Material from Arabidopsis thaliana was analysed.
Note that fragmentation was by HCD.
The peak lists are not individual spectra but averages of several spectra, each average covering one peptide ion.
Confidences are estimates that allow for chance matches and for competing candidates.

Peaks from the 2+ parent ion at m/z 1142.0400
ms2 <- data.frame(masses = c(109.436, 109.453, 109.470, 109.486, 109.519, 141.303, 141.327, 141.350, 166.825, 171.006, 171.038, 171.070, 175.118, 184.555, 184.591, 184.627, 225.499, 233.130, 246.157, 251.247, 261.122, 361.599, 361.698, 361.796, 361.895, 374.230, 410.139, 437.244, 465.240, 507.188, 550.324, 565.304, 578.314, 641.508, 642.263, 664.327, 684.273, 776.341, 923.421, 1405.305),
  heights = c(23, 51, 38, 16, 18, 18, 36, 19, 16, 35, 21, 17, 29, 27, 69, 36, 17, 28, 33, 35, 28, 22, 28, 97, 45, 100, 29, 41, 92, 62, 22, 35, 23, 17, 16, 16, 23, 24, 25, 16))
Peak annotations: 465.24 [b1] | 507.19 [internal PYMD] | 437.24 [a1] | 246.16 [y2] | 410.14 [internal YMD] | 175.12 [y1] | 923.42 [y8] | 776.34 [y7] | 578.31 [b2] | 550.32 [a2]
Call: [+304.2054]-C[+57.0215]LPYMDYIFGNETEAR (fairly confident)
PTMs: an iTRAQ 8-plex tag on the N-terminus and carbamidomethylation on C1
Share of listed intensity explained: 28%
Bonds covered: 6 of 15